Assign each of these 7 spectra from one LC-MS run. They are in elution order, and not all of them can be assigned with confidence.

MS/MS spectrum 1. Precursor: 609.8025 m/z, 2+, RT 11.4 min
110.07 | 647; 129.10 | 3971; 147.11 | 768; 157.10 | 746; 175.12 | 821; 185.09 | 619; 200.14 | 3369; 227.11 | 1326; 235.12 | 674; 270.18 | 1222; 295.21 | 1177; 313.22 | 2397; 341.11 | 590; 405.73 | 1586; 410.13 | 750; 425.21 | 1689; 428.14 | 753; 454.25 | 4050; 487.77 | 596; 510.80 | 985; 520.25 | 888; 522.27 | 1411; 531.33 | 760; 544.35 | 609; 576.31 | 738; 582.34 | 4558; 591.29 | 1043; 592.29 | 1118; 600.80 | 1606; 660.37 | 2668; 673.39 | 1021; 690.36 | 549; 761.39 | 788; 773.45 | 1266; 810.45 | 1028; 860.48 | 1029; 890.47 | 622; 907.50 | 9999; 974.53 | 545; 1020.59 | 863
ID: [Acetyl]-SDNSIEEKVR (confidence 0.99)
Molecular formula: C49H83N15O21
Matched intensity: 17%
Protein: Acyl carrier protein (acpP, B2UQS2)
Protein positions: 2-11
Order not shown by the fragments: S1-D2, E7-V9
Annotated peaks:
  660.37 y5
  600.80 precursor-H2O 2+
  773.45 y6
  860.48 y7
  175.12 y1
  531.33 y4
  428.14 b4-H2O
  487.77 y8 2+
  341.11 b3-H2O
  974.53 y8
Another precursor seems to contribute: AKIPHEVLNAK, charge 2, m/z 610.36; its peaks: y1 147.11, b2 200.14, b3 313.22, y5 544.35, y6 673.39, y7 810.45, y8 907.50, y9 1020.59

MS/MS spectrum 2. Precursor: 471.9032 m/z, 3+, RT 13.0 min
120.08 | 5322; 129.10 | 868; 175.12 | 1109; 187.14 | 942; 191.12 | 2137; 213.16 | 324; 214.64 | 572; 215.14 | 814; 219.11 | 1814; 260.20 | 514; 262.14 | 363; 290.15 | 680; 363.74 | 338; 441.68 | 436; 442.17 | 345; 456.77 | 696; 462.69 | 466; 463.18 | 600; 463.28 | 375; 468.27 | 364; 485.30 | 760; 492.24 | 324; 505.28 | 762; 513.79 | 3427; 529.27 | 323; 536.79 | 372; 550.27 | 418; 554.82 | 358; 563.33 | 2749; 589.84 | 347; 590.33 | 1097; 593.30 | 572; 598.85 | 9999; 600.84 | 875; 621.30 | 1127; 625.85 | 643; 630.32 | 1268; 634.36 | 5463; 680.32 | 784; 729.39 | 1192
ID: RTEYAISTDTTR (confidence 0.90)
Molecular formula: C58H96N18O23
Matched intensity: 8%
Protein: Beta sliding clamp (Amuc_0816, B2UQB4)
Protein positions: 140-151
Order not shown by the fragments: R1-Y4, D9-T11
Annotated peaks:
  621.30 b5
  175.12 y1
  680.32 y6
  593.30 y5
  550.27 b4
  492.24 y4

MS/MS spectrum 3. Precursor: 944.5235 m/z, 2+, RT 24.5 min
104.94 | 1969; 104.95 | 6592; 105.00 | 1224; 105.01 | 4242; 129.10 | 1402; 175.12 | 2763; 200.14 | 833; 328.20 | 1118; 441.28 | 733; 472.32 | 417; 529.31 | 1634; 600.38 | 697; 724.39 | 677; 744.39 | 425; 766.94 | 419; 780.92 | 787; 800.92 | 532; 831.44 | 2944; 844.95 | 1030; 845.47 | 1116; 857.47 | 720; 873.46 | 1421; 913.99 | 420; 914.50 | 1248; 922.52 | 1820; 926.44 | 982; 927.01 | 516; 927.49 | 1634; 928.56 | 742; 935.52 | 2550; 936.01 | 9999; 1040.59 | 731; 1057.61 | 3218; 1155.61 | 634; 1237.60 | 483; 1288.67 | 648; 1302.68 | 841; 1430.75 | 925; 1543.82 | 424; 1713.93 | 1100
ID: AKQIQFDETARQALLR (confidence 0.99)
Molecular formula: C82H138N26O25
Matched intensity: 59%
Protein: Chaperonin GroEL (groEL, B2UKV8)
Protein positions: 2-17
Order not shown by the fragments: A1-K2, Q5-D7, T9-R11
Annotated peaks:
  936.01 precursor-NH3 2+
  1057.61 y9
  831.44 b7
  175.12 y1
  935.52 precursor-H2O 2+
  529.31 y9 2+
  328.20 b3
  1713.93 b15
  844.95 y14 2+
  1430.75 y12-NH3
  1302.68 y11-NH3
  200.14 b2
  780.92 y13 2+
  928.56 y8
  441.28 b4
  1040.59 y9-NH3
  857.47 b15 2+
  600.38 y5
  724.39 y12 2+
  1288.67 b11
  1155.61 y10-NH3
  800.92 b14 2+
  744.39 b13 2+
  1543.82 y13-NH3
  472.32 y4

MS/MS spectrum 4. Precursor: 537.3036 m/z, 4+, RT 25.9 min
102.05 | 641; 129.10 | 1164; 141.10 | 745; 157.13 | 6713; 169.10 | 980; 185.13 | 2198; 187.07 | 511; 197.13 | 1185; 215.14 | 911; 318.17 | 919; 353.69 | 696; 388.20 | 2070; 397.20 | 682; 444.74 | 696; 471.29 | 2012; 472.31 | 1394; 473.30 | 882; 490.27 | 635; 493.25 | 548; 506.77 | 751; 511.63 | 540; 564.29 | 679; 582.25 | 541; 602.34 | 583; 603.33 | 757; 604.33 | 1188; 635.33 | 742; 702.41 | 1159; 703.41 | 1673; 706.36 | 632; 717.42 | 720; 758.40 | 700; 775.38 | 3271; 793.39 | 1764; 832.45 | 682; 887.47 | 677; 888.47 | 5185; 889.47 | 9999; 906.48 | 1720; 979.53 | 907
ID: ELEELVNVKIPENLHNKK (confidence 0.60)
Annotated peaks:
  129.10 y1-H2O
  215.14 a2
  979.53 y8
  717.42 y12 2+
  102.05 a1
  490.27 y8 2+
  602.34 y10-NH3 2+
  511.63 y13 3+

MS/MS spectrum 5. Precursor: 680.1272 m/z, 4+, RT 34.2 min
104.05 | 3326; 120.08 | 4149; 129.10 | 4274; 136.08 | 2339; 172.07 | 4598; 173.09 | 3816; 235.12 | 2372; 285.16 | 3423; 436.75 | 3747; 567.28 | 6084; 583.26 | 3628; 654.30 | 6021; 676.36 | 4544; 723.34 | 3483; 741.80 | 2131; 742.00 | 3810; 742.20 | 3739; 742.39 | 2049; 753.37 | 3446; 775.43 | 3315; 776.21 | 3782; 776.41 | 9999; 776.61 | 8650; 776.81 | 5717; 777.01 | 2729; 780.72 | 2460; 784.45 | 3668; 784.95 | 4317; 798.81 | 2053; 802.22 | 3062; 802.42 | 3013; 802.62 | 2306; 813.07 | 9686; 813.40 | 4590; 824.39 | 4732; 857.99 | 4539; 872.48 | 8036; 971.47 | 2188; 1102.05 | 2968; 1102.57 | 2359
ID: LGSLELPHGRVPTPIFMPVGTQGSVK (confidence 0.60)
Annotated peaks:
  872.48 y9
  676.36 y7
  857.99 b16 2+
  784.95 b15 2+ M+1
  129.10 y1-H2O
  120.08 immonium F
  436.75 y9 2+
  784.45 b15 2+
  104.05 immonium M
  775.43 y8
Another precursor seems to contribute: NGIPHEGMYTKQELKELVAYCAAR, charge 4, m/z 681.09; its peaks: b2 172.07, b3 285.16, y5 583.26, y6 654.30, y7 753.37

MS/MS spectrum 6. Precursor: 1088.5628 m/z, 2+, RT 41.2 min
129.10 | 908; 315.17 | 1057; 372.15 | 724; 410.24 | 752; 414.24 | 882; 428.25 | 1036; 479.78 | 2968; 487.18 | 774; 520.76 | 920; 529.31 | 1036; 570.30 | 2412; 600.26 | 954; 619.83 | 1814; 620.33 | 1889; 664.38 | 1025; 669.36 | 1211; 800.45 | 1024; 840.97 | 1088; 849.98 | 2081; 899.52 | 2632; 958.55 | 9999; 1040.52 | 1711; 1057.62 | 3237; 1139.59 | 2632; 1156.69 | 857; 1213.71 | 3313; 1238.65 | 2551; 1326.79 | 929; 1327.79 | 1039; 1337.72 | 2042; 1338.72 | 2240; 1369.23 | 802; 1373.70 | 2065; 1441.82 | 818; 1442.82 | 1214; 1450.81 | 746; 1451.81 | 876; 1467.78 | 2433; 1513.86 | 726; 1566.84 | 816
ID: LINSIFDPKALDDMVVEEK (confidence 0.60)
Annotated peaks:
  1373.70 y12
  428.25 b4
  129.10 y1-H2O
  410.24 b4-H2O

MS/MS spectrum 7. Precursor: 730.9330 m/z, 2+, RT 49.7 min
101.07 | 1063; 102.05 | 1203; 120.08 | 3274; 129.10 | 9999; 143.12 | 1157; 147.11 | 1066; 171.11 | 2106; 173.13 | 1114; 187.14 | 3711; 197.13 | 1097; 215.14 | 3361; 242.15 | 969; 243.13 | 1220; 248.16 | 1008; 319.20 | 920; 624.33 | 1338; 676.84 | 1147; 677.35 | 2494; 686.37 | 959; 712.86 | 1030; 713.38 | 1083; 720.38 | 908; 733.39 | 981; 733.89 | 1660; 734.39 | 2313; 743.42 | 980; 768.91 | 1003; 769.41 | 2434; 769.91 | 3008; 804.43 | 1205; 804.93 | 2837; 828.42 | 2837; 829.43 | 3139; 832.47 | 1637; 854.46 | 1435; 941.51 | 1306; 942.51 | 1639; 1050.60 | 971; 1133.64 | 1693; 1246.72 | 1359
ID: TILSTLTETIIAGK (confidence 0.90)
Molecular formula: C65H117N15O22
Matched intensity: 37%
Protein: Uncharacterized protein (Amuc_0476, B2UNU4)
Protein positions: 239-252
Order not shown by the fragments: T1-I2, S4-L6, T7-G13
Annotated peaks:
  129.10 y1-H2O
  187.14 a2
  215.14 b2
  1133.64 y11
  942.51 b9-H2O
  832.47 y8
  1246.72 y12
  102.05 immonium E
  197.13 b2-H2O
  147.11 y1
  242.15 internal-IAG

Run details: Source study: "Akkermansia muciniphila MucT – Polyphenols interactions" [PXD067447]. This one is from Akkermansia muciniphila ATCC BAA-835. Recorded for this sample: strain: MucT (ATCC BAA-835); material: cells; medium: basal medium; treatment: vehicle control; time: 21 h. The protease here was trypsin. The instrument was Orbitrap Exploris 480, and the fragmentation method was HCD.